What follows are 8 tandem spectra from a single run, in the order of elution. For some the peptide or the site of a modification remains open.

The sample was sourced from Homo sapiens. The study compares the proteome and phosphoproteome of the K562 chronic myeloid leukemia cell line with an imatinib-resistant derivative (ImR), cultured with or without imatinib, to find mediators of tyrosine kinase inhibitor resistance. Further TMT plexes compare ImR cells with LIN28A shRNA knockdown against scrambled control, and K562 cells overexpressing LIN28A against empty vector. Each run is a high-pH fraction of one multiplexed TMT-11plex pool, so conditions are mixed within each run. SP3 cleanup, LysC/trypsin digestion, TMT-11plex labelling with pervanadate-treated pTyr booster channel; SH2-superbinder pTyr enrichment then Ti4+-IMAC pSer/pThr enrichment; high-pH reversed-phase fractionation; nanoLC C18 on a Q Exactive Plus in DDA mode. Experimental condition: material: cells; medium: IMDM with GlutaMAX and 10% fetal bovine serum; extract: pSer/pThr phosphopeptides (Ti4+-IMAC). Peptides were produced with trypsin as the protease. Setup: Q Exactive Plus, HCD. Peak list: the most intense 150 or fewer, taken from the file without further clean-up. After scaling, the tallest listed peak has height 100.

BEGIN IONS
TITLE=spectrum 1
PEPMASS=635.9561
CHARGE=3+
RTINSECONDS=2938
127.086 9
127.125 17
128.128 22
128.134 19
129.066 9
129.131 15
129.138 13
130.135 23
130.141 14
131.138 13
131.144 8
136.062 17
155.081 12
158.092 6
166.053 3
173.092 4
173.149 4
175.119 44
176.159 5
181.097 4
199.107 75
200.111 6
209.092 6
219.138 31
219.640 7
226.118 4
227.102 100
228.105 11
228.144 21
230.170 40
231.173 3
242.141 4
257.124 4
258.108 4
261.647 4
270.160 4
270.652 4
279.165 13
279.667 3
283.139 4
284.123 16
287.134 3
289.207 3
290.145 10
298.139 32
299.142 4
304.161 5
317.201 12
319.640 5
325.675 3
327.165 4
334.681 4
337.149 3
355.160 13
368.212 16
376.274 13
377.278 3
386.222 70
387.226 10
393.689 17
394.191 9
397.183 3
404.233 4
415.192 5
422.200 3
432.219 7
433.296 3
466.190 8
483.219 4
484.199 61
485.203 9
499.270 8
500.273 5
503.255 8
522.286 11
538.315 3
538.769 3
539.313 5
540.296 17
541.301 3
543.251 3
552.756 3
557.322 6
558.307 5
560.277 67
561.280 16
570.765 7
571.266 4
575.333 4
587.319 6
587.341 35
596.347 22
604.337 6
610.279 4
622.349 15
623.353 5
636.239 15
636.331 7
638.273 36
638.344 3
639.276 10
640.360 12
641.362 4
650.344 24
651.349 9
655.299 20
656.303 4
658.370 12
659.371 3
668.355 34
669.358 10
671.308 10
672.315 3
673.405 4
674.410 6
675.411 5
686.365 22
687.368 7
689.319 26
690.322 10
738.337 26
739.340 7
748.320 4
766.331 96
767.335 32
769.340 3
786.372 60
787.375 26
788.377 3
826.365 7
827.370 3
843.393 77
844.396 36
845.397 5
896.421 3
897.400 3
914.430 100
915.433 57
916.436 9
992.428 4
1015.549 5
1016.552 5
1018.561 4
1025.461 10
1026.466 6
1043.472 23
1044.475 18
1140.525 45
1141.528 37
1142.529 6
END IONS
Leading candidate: (tmt)-SS(ph)PGQPEAGPEGAQER
Confidence: 99%
Bonds covered: 14 of 15
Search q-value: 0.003
Protein: Alpha-taxilin (TXLNA, P40222)
Taxon: Homo sapiens
Identified fragments:
y1 175.119
y2 304.161
y3 432.219
y4 503.255
y5 560.277
y6 689.319
y7 786.372
y7++ 393.689
y8 843.393
y8++ 422.200
y9 914.430
y10 1043.472
y11 1140.525
y11++ 570.765
b1 317.201
b2 484.199
b4 638.273
b5 766.331
b7 992.428
y1-NH3 158.092
y2-NH3 287.134
y3-NH3 415.192
y5-NH3 543.251
y6-H2O 671.308
y7-NH3 769.340
y8-NH3 826.365
y9-H2O 896.421
y9-NH3 897.400
y10-H2O 1025.461
b2-H3PO4 386.222
b2-H2O 466.190
b4-H3PO4 540.296
b5-H3PO4 668.355
b5-H2O 748.320
a1 289.207
a4 610.279
a5 738.337
internal PG-CO 127.086
internal AG 129.066
internal PG 155.081
internal PE-CO 199.107
internal PE-H2O 209.092
internal QP 226.118
internal PE 227.102
internal GAQ 257.124
internal QE 258.108
internal PGQ 283.139
internal GPE 284.123
internal PEA 298.139
internal QPE-H2O 337.149
internal QPE 355.160
internal PEGAQ 483.219
intact tag 230.170
tag reporter 127.125
tag reporter 128.128
tag reporter 128.134
tag reporter 129.131
tag reporter 129.138
tag reporter 130.135
tag reporter 130.141
tag reporter 131.138
tag reporter 131.144
internal PE-CO 13C 200.111
internal PE 13C 228.105
intact tag 13C 231.173
internal PEA 13C 299.142
b2-H3PO4 13C 387.226
y7++ 13C 394.191
b2 13C 485.203
b4-H3PO4 13C 541.301
y5 13C 561.280
y11++ 13C 571.266
b4 13C 639.276
b5-H3PO4 13C 669.358
y6-H2O 13C 672.315
y6 13C 690.322
a5 13C 739.340
b5 13C 767.335
y7 13C 787.375
y7 13C2 788.377
y8-NH3 13C 827.370
y8 13C 844.396
y8 13C2 845.397
y9 13C 915.433
y9 13C2 916.436
y10-H2O 13C 1026.466
y10 13C 1044.475
y11 13C 1141.528
y11 13C2 1142.529

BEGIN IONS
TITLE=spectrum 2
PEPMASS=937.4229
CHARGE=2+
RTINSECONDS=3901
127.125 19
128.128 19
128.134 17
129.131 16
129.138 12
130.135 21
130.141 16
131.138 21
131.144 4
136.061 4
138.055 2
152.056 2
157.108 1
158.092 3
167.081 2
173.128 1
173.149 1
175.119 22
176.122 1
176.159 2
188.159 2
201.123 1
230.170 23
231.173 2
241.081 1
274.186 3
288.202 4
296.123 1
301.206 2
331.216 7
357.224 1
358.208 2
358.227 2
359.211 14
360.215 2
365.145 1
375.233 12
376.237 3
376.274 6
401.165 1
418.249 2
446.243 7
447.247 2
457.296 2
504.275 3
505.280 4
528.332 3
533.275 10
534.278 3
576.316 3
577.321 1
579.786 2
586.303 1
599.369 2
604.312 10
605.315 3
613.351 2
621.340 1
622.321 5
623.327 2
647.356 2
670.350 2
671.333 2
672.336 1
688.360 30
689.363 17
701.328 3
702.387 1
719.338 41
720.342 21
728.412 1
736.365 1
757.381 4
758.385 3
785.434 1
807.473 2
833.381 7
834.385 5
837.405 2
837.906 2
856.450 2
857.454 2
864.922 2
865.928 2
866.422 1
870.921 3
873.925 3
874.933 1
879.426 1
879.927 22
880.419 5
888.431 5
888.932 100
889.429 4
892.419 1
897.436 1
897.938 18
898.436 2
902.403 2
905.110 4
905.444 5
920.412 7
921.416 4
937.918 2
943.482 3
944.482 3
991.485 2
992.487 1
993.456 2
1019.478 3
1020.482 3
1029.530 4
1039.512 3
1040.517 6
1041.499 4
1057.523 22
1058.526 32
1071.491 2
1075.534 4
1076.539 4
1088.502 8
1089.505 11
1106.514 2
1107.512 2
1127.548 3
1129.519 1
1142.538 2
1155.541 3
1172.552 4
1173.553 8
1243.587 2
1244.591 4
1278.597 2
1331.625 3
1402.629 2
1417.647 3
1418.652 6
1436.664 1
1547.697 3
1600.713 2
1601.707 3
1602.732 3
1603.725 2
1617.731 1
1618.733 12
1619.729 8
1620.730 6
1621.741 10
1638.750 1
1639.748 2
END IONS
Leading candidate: (tmt)-ESSAN(deam)NS(ph)VSPSESLR
Confidence: 90%
Bonds covered: 11 of 14
Protein: Transducin-like enhancer protein 3 (TLE3, Q04726)
Taxon: Homo sapiens
Identified fragments:
y1 175.119
y2 288.202
y3 375.233
y4 504.275
y6 688.360
b1 359.211
b2 446.243
b3 533.275
b4 604.312
b5 719.338
b6 833.381
y1-H2O 157.108
y1-NH3 158.092
y3-H2O 357.224
y3-NH3 358.208
y6-H2O 670.350
y6-NH3 671.333
y7-H2O 757.381
y8-H2O 856.450
y9-H3PO4 943.482
y10-H3PO4 1057.523
y11-H3PO4 1172.552
y12-H3PO4 1243.587
y14-H3PO4 1417.647
b4-H2O 586.303
b5-H2O 701.328
b7-H3PO4 902.403
b9-H3PO4 1088.502
a1 331.216
a2 418.249
a3 505.280
a4 576.316
p-H3PO4++ 888.431
internal SPSE 401.165
intact tag 230.170
tag reporter 127.125
tag reporter 128.128
tag reporter 128.134
tag reporter 129.131
tag reporter 129.138
tag reporter 130.135
tag reporter 130.141
tag reporter 131.138
tag reporter 131.144
y1 13C 176.122
intact tag 13C 231.173
b1 13C 360.215
y3 13C 376.237
b2 13C 447.247
b3 13C 534.278
a4 13C 577.321
b4 13C 605.315
y6-NH3 13C 672.336
y6 13C 689.363
b5 13C 720.342
y7-H2O 13C 758.385
b6 13C 834.385
y8-H2O 13C 857.454
y9-H3PO4 13C 944.482
b9-H3PO4 13C 1089.505

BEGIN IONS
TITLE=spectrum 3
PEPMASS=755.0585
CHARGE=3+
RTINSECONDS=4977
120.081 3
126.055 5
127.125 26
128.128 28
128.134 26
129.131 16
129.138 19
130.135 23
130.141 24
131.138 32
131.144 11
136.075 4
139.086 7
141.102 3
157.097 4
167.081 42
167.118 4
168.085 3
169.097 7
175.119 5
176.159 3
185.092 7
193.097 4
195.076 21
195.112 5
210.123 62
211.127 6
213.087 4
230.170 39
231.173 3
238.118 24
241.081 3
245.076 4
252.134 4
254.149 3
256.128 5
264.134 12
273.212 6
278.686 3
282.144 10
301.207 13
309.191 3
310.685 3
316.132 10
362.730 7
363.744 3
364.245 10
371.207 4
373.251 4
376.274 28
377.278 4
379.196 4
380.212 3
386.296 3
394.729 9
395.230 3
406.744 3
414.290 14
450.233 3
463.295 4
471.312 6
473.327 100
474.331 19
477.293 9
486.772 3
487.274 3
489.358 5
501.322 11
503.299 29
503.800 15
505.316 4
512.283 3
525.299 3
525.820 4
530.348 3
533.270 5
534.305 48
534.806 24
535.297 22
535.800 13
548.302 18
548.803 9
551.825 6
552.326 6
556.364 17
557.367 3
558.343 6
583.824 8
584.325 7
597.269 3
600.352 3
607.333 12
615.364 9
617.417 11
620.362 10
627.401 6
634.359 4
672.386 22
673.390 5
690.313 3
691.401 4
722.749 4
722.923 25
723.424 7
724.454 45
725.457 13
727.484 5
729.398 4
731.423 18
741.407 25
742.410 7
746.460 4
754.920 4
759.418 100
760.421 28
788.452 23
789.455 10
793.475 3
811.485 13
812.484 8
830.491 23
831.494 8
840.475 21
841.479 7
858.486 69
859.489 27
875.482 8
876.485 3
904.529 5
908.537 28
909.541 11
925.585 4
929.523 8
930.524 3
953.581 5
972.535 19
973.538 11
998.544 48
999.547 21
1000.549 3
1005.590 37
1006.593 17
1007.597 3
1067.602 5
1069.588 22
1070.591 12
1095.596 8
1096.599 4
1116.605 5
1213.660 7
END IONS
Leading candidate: (tmt)-ALSGGGSVAS(ph)PPPSPAM(ox)PK(tmt) at M+1
Confidence: 99%
Bonds covered: 18 of 18
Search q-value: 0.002
Protein: GRB10-interacting GYF protein 1 (GIGYF1, O75420)
Taxon: Homo sapiens
Identified fragments:
y1 376.274
y2 473.327
y3 620.362
y3++ 310.685
y4 691.401
y5 788.452
y5++ 394.729
y6 875.482
y7 972.535
y7++ 486.772
y8 1069.588
y8++ 535.297
y9++ 583.824
b1 301.207
b2 414.290
b3 501.322
b4 558.343
b5 615.364
b6 672.386
b7 759.418
b8 858.486
b9 929.523
y3-CH4SO 556.364
y3-CH4SO++ 278.686
y4-CH4SO 627.401
y4-H2O 673.390
y5-CH4SO 724.454
y5-CH4SO++ 362.730
y6-CH4SO 811.485
y7-CH4SO 908.537
y8-CH4SO 1005.590
y8-CH4SO++ 503.299
y9-CH4SO++ 551.825
b7-H2O 741.407
b8-H2O 840.475
b10-H3PO4 998.544
b11-H3PO4 1095.596
a1 273.212
a2 386.296
a4 530.348
a7 731.423
a8 830.491
internal PA-CO 141.102
internal PS-CO 157.097
internal PS-H2O 167.081
internal PP-CO 167.118
internal PA 169.097
internal PS 185.092
internal PP 195.112
internal SPA-H2O 238.118
internal SPA 256.128
internal PPS-H2O 264.134
internal PPS 282.144
internal PAM(ox) 316.132
internal PPPS 379.196
internal PPSPA 450.233
internal PPSPAM(ox) 597.269
intact tag 230.170
tag reporter 127.125
tag reporter 128.128
tag reporter 128.134
tag reporter 129.131
tag reporter 129.138
tag reporter 130.135
tag reporter 130.141
tag reporter 131.138
tag reporter 131.144
internal PS-H2O 13C 168.085
intact tag 13C 231.173
y1 13C 377.278
y5++ 13C 395.230
y2 13C 474.331
y7++ 13C 487.274
y8-CH4SO++ 13C 503.800
y8++ 13C 535.800
y9-CH4SO++ 13C 552.326
y3-CH4SO 13C 557.367
y9++ 13C 584.325
y5-CH4SO 13C 725.457
b7-H2O 13C 742.410
b7 13C 760.421
y5 13C 789.455
y6-CH4SO 13C 812.484
a8 13C 831.494
b8-H2O 13C 841.479
b8 13C 859.489
y6 13C 876.485
y7-CH4SO 13C 909.541
b9 13C 930.524
y7 13C 973.538
b10-H3PO4 13C 999.547
b10-H3PO4 13C2 1000.549
y8-CH4SO 13C 1006.593
y8-CH4SO 13C2 1007.597
y8 13C 1070.591
b11-H3PO4 13C 1096.599

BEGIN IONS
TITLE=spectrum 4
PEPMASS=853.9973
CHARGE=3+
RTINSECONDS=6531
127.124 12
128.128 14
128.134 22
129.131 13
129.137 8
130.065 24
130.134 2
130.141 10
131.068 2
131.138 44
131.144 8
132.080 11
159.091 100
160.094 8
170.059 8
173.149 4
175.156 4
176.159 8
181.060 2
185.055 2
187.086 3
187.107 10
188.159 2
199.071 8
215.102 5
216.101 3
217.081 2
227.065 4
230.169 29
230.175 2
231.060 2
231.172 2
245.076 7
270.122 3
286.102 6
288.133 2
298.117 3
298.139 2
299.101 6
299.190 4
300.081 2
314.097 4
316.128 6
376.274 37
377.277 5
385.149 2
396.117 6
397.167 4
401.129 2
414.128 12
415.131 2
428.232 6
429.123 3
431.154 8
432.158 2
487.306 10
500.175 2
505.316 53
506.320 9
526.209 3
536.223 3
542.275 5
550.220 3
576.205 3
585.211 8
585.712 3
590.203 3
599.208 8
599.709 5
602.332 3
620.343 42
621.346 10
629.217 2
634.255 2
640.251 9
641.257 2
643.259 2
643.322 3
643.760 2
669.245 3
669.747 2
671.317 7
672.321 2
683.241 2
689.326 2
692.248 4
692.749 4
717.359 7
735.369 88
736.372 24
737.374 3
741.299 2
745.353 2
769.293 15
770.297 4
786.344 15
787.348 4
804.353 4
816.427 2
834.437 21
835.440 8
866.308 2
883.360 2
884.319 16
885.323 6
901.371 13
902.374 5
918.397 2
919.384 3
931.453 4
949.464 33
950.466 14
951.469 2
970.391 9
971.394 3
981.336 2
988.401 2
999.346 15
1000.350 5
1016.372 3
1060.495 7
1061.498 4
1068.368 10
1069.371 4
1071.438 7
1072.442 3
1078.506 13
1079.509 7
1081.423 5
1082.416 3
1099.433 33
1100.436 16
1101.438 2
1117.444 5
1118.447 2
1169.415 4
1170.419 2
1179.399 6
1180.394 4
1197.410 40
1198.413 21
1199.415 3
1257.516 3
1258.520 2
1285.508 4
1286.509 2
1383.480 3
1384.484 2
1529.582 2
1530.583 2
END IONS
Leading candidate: (tmt)-S(ph)ENEDDS(ph)EWEDVDDEK(tmt) at M+1
Confidence: 99%
Bonds covered: 13 of 15
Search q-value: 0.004
Protein: Protein LTV1 homolog (LTV1, Q96GA3)
Taxon: Homo sapiens
Identified fragments:
y1 376.274
y2 505.316
y3 620.343
y4 735.369
y5 834.437
y6 949.464
y7 1078.506
b1 397.167
b2 526.209
b3 640.251
b4 769.293
b5 884.319
b6 999.346
y2-H2O 487.306
y3-H2O 602.332
y4-H2O 717.359
y5-H2O 816.427
y6-H2O 931.453
y7-H2O 1060.495
b2-H3PO4 428.232
b3-H3PO4 542.275
b4-H3PO4 671.317
b5-H3PO4 786.344
b5-H2O 866.308
b6-H3PO4 901.371
b6-H2O 981.336
b7-H3PO4 1068.368
b8-H3PO4 1197.410
b9-H3PO4 1383.480
a4 741.299
internal DV-CO 187.107
internal DV 215.102
internal ED-CO 217.081
internal ED-H2O 227.065
internal DD 231.060
internal ED 245.076
internal EW-CO 288.133
internal EW-H2O 298.117
internal EW 316.128
internal WED 431.154
W immonium 159.091
intact tag 230.169
tag reporter 127.124
tag reporter 128.128
tag reporter 128.134
tag reporter 129.131
tag reporter 129.137
tag reporter 130.134
tag reporter 130.141
tag reporter 131.138
tag reporter 131.144
W immonium 13C 160.094
intact tag 13C 231.172
y1 13C 377.277
internal WED 13C 432.158
y2 13C 506.320
y3 13C 621.346
b3 13C 641.257
b4-H3PO4 13C 672.321
y4 13C 736.372
y4 13C2 737.374
b4 13C 770.297
b5-H3PO4 13C 787.348
y5 13C 835.440
b5 13C 885.323
b6-H3PO4 13C 902.374
y6 13C 950.466
y6 13C2 951.469
b6 13C 1000.350
y7-H2O 13C 1061.498
b7-H3PO4 13C 1069.371
y7 13C 1079.509
b8-H3PO4 13C 1198.413
b8-H3PO4 13C2 1199.415
b9-H3PO4 13C 1384.484

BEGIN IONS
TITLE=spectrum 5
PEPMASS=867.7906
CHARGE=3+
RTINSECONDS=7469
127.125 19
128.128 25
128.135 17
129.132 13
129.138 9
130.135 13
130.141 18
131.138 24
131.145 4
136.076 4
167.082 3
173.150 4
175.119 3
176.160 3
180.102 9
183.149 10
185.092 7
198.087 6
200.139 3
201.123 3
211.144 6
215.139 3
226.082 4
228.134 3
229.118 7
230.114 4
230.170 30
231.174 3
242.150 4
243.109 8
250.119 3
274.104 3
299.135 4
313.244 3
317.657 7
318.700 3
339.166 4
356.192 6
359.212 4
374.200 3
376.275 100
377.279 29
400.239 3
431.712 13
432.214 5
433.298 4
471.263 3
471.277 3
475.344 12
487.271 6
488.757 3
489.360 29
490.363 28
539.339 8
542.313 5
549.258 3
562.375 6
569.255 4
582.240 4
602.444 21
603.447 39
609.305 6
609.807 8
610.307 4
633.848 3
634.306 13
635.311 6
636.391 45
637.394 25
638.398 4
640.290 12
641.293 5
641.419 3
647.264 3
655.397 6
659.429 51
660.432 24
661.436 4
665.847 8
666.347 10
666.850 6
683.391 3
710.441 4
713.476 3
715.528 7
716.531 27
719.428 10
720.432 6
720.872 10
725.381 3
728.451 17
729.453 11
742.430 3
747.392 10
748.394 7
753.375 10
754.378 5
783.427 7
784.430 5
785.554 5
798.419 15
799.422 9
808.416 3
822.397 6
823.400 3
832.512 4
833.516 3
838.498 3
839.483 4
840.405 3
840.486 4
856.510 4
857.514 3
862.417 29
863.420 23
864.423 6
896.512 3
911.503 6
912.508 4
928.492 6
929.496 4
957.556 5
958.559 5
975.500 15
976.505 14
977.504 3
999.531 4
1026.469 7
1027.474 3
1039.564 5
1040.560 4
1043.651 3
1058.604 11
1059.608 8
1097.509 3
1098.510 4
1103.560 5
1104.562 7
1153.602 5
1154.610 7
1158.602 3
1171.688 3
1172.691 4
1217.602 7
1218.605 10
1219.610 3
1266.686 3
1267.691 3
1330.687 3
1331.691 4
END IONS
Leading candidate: (tmt)-EQM(ox)IDLQNLLTTQS(ph)PSVK(tmt) at M+2
Confidence: 99%
Bonds covered: 13 of 17
Protein: U3 small nucleolar RNA-associated protein 14 homolog A (UTP14A, Q9BVJ6)
Taxon: Homo sapiens
Identified fragments:
y1 376.275
y2 475.344
y3 562.375
y4 659.429
b1 359.212
b2 487.271
b3 634.306
b4 747.392
b5 862.417
b6 975.500
b7 1103.560
b8 1217.602
b9 1330.687
y4-H2O 641.419
y5-H3PO4 728.451
y5-H2O 808.416
y6-H3PO4 856.510
y7-H3PO4 957.556
y8-H3PO4 1058.604
y9-H3PO4 1171.688
b4-CH4SO 683.391
b5-CH4SO 798.419
b6-CH4SO 911.503
b7-CH4SO 1039.564
b8-CH4SO 1153.602
b9-CH4SO 1266.686
internal LQN 356.192
intact tag 230.170
tag reporter 127.125
tag reporter 128.128
tag reporter 128.135
tag reporter 129.132
tag reporter 129.138
tag reporter 130.135
tag reporter 130.141
tag reporter 131.138
tag reporter 131.145
intact tag 13C 231.174
y1 13C 377.279
b3 13C 635.311
y4 13C 660.432
y4 13C2 661.436
y5-H3PO4 13C 729.453
b4 13C 748.394
b5-CH4SO 13C 799.422
y6-H3PO4 13C 857.514
b5 13C 863.420
b5 13C2 864.423
b6-CH4SO 13C 912.508
y7-H3PO4 13C 958.559
b6 13C 976.505
b6 13C2 977.504
b7-CH4SO 13C 1040.560
y8-H3PO4 13C 1059.608
b7 13C 1104.562
b8-CH4SO 13C 1154.610
y9-H3PO4 13C 1172.691
b8 13C 1218.605
b8 13C2 1219.610
b9-CH4SO 13C 1267.691
b9 13C 1331.691

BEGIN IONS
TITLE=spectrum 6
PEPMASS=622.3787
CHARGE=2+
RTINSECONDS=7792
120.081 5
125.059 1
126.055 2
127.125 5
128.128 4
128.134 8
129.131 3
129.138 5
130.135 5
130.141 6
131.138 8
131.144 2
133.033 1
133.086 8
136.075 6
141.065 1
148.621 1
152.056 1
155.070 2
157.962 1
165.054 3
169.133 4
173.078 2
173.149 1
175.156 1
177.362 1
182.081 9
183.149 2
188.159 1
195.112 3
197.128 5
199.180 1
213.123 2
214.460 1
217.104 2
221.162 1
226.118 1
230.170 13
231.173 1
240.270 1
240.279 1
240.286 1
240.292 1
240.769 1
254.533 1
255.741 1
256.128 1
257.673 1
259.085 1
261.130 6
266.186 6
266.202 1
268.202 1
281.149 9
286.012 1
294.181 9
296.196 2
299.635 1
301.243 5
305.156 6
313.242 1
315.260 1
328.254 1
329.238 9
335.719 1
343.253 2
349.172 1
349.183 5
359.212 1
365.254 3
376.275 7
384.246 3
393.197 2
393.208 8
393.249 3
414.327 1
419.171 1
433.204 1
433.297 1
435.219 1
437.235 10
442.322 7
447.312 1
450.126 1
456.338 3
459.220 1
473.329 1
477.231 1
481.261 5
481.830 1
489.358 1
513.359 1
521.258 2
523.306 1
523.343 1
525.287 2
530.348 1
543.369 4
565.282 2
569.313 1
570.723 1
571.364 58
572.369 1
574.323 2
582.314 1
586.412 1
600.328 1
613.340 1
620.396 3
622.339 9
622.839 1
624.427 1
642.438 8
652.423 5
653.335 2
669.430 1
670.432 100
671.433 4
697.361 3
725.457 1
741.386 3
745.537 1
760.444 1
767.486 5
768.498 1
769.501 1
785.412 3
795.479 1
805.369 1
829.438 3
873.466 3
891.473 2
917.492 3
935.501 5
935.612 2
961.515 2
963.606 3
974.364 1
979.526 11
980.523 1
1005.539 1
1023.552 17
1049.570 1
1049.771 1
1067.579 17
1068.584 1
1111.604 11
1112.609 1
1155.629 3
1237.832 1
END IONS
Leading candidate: (tmt)-VLEVPPVVY
Confidence: 99%
Bonds covered: 7 of 8
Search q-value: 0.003
Protein: Cytosolic acyl coenzyme A thioester hydrolase (ACOT7, O00154)
Taxon: Homo sapiens
Specificity: one end was not made by the enzyme
Identified fragments:
y1 182.081
y2 281.149
y5 574.323
b1 329.238
b2 442.322
b3 571.364
b4 670.432
b5 767.486
b7 963.606
b4-H2O 652.423
a1 301.243
a2 414.327
a3 543.369
a4 642.438
a7 935.612
internal VP-CO 169.133
internal PP 195.112
internal VP 197.128
internal VPP 294.181
internal PVV 296.196
internal VPPV 393.249
Y immonium 136.075
intact tag 230.170
tag reporter 127.125
tag reporter 128.128
tag reporter 128.134
tag reporter 129.131
tag reporter 129.138
tag reporter 130.135
tag reporter 130.141
tag reporter 131.138
tag reporter 131.144
intact tag 13C 231.173
b3 13C 572.369
b4 13C 671.433

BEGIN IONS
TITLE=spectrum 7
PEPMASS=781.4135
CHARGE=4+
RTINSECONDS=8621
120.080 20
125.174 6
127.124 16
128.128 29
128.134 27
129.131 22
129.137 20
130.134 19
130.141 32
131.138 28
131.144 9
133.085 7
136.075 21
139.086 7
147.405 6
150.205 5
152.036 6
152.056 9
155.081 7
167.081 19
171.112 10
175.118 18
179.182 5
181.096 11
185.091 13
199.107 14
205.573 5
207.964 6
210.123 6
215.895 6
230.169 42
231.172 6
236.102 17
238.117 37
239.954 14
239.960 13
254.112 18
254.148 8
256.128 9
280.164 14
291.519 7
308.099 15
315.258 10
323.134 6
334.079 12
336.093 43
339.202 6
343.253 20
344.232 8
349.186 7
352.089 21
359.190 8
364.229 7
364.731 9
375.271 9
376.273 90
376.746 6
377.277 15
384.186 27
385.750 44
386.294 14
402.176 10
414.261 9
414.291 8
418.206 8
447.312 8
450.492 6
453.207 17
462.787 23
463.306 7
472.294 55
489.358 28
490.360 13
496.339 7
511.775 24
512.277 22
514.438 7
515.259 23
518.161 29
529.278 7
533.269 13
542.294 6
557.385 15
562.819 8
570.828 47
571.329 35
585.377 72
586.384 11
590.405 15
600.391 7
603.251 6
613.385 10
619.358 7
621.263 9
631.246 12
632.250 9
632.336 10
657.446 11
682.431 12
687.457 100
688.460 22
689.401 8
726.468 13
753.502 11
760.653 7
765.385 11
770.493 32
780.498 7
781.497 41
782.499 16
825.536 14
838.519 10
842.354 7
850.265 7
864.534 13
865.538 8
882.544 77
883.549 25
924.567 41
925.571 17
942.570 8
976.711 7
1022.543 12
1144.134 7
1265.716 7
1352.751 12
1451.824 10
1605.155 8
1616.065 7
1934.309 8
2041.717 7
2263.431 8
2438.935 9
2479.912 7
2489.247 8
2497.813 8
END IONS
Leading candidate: (tmt)-IEIPVTPTGQSVPSS(ph)PSIPGT(ph)PTLK(tmt) at M+1
Confidence: 65%
Alternative assignments: (tmt)-IEIPVTPTGQSVPSSPS(ph)IPGT(ph)PTLK(tmt) at M+1 (confidence 15%); (tmt)-IEIPVTPTGQSVPS(ph)SPSIPGT(ph)PTLK(tmt) at M+1 (confidence 15%)
Protein: mRNA (2'-O-methyladenosine-N(6)-)-methyltransferase (PCIF1, Q9H4Z3)
Taxon: Homo sapiens
Identified fragments for the first candidate:
y1 376.273
y2 489.358
y3 590.405
y4 687.457
y4++ 344.232
y7 1022.543
y7++ 511.775
b1 343.253
b2 472.294
b3 585.377
b4 682.431
b6 882.544
b10 1265.716
b11 1352.751
b12 1451.824
y5-H3PO4 770.493
y5-H3PO4++ 385.750
y6-H3PO4++ 414.261
y7-H3PO4 924.567
y7-H3PO4++ 462.787
b6-H2O 864.534
a1 315.258
a3 557.385
internal PG 155.081
internal PS-H2O 167.081
internal TP-CO 171.112
internal TP-H2O 181.096
internal PS 185.091
internal TP 199.107
internal PTG-H2O 238.117
internal PTG 256.128
internal PSS(ph)-H2O 334.079
internal PGT(ph) 336.093
internal PSS(ph) 352.089
internal PTGQ 384.186
intact tag 230.169
tag reporter 127.124
tag reporter 128.128
tag reporter 128.134
tag reporter 129.131
tag reporter 129.137
tag reporter 130.134
tag reporter 130.141
tag reporter 131.138
tag reporter 131.144
intact tag 13C 231.172
y1 13C 377.277
y2 13C 490.360
y7++ 13C 512.277
b3 13C 586.384
y4 13C 688.460
b6-H2O 13C 865.538
b6 13C 883.549
y7-H3PO4 13C 925.571

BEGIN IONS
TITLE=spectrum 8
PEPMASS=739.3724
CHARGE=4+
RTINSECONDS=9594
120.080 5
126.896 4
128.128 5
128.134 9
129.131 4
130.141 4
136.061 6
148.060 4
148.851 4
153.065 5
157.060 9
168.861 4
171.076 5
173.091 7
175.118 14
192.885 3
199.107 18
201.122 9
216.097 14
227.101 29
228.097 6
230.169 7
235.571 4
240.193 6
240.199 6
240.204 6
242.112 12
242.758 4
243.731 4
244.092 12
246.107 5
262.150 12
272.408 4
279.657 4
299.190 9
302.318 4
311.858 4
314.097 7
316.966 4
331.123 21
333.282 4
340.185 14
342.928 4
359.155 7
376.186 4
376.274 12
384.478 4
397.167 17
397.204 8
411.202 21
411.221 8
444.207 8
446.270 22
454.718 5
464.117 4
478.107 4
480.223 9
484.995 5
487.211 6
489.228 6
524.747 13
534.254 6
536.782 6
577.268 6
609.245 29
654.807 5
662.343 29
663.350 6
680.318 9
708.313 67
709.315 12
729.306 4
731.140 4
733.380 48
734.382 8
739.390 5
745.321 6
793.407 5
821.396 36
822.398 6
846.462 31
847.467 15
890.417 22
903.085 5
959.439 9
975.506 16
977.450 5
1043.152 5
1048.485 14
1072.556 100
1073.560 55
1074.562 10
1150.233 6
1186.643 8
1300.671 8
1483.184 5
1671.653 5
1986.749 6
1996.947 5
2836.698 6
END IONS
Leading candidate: (tmt)-S(ph)PDVISSASTALSQDIPEIASEALSR at M+1
Confidence: 99%
Bonds covered: 13 of 25
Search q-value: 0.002
Protein: Enhancer of mRNA-decapping protein 4 (EDC4, Q6P2E9)
Taxon: Homo sapiens
Identified fragments:
y1 175.118
y2 262.150
y4 446.270
y6 662.343
y7 733.380
y8 846.462
y9 975.506
y10 1072.556
y10++ 536.782
y12 1300.671
b1 397.167
b3 609.245
b4 708.313
b5 821.396
b6-H2O 890.417
b7-H2O 977.450
b8-H2O 1048.485
a4 680.318
a5 793.407
internal TA 173.091
internal PE-CO 199.107
internal IS 201.122
internal SQ 216.097
internal PE 227.101
internal SSA-H2O 228.097
internal QD 244.092
internal SSA 246.107
internal SQD 331.123
internal IPE 340.185
internal ASEA 359.155
internal PEIA 411.221
internal LSQD 444.207
intact tag 230.169
tag reporter 128.128
tag reporter 128.134
tag reporter 129.131
tag reporter 130.141
y6 13C 663.350
b4 13C 709.315
y7 13C 734.382
b5 13C 822.398
y8 13C 847.467
y10 13C 1073.560
y10 13C2 1074.562